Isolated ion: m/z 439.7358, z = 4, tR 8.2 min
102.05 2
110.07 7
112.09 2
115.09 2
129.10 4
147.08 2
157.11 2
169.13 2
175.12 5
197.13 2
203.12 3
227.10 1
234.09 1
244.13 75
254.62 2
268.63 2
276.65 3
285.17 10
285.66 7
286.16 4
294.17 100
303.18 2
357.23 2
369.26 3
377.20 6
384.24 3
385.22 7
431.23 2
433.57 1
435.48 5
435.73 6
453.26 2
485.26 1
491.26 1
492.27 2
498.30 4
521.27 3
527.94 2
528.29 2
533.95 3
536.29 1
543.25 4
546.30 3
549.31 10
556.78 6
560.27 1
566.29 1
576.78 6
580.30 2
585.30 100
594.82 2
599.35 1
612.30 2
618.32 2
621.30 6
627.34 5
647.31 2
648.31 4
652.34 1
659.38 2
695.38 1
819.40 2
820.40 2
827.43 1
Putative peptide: REVIEAERADQRQR
Confidence: almost certain, 99%
Competing matches: none
Elemental formula: C70H122N28O25 | Theoretical neutral mass: 1754.9136 Da | Precursor error: +0.3 ppm | Share of listed intensity explained: 64% | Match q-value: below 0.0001 | Species: Akkermansia muciniphila | Residues the ladder does not order: E2-V3, A6-E7, A9-D10, Q11-R12
Matched peaks:
102.05 2 imm E
110.07 7 ?
112.09 2 imm R-NH3
115.09 2 ?
129.10 4 ?
147.08 2 ?
157.11 2 y1-H2O
169.13 2 ?
175.12 5 y1
197.13 2 ?
203.12 3 ?
227.10 1 ?
234.09 1 ?
244.13 75 ?
254.62 2 ?
268.63 2 ?
276.65 3 ?
285.17 10 y2-H2O
285.66 7 y4-NH3^2
286.16 4 ?
294.17 100 y4^2
303.18 2 y2
357.23 2 a3
369.26 3 ?
377.20 6 y9^3
384.24 3 ?
385.22 7 b3
431.23 2 ?
433.57 1 ?
435.48 5 prec-NH3^4
435.73 6 prec-NH3^4 iso1
453.26 2 ?
485.26 1 b12^3
491.26 1 ?
492.27 2 b8^2
498.30 4 b4
521.27 3 y8-NH3^2
527.94 2 b13^3
528.29 2 ?
533.95 3 y13^3
536.29 1 ?
543.25 4 ?
546.30 3 ?
549.31 10 ?
556.78 6 y9-NH3^2
560.27 1 ?
566.29 1 ?
576.78 6 b10-NH3^2
580.30 2 ?
585.30 100 b10^2
594.82 2 ?
599.35 1 a5
612.30 2 ?
618.32 2 ?
621.30 6 y10-NH3^2
627.34 5 b5
647.31 2 ?
648.31 4 ?
652.34 1 ?
659.38 2 ?
695.38 1 ?
819.40 2 ?
820.40 2 ?
827.43 1 b7

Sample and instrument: Taxon: Akkermansia muciniphila ATCC BAA-835. Experimental condition: strain: MucT (ATCC BAA-835); material: cells; medium: basal medium; treatment: vehicle control; time: 21 h. Proteolysis was carried out with trypsin. Instrument used: Orbitrap Exploris 480. Fragmentation used: HCD.